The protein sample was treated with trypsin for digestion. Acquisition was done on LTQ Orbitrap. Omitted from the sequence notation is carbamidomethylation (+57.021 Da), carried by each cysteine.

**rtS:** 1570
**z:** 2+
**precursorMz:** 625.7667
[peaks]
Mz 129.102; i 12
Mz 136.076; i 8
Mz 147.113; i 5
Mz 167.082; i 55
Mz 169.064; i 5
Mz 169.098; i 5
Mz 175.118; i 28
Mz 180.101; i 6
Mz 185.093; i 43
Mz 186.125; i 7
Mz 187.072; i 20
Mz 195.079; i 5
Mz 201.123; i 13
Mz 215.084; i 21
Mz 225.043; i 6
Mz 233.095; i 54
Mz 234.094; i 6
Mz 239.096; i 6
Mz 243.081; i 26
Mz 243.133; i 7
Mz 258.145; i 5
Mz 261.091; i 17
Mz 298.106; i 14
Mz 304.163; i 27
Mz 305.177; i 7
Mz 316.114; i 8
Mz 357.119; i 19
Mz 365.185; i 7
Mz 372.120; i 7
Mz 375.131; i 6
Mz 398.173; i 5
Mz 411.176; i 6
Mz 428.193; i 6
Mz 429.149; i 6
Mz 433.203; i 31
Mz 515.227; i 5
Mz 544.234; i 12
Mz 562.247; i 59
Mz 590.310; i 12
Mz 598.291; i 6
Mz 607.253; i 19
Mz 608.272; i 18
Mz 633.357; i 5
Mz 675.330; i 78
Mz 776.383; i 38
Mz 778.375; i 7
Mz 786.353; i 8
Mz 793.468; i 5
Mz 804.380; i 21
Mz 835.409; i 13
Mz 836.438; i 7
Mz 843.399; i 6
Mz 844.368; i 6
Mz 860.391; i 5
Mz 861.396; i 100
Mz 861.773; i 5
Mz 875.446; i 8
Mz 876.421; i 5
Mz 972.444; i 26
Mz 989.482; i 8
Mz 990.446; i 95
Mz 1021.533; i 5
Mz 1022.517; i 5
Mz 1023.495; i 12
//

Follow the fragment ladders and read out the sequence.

The precursor at m/z 625.7667, charge 2+, has a neutral mass of 1249.519 Da.

y ions read from the C-terminal end; the starting point is water plus a proton (19.018):
y1 175.118: +156.100 = R
y2 304.163: +129.045 = E
y3 433.203: +129.040 = E
y4 562.247: +129.044 = E
y5 675.330: +113.083 = L/I
y6 804.380: +129.050 = E
y7 861.396: +57.016 = G
y8 990.446: +129.050 = E
Delta mass, final y ion to intact peptide (MH+): 260.08 = a gap that may be E + M (this step gives no order)

From these steps alone: (260.08 Da)EGELEEER. L is written for L/I.

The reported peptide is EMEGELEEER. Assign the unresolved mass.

The gap of 260.08 is EM, calculated 260.083.
Whole peptide: calculated 1249.513 Da, measured 1249.519.

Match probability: 99%
Labelled peaks: y1+ 175.118, int EG 187.072, a2+ 233.095, b2-H2O+ 243.081, int EL 243.133, b2+ 261.091, int EGE-H2O 298.106, y2+ 304.163, int EGE 316.114, b3-H2O+ 372.120, b4-H2O+ 429.149, y3+ 433.203, y4-H2O+ 544.234, y4+ 562.247, y5+ 675.330, y6-H2O+ 786.353, y6+ 804.380, y7-NH3+ 844.368, y7+ 861.396, y8+ 990.446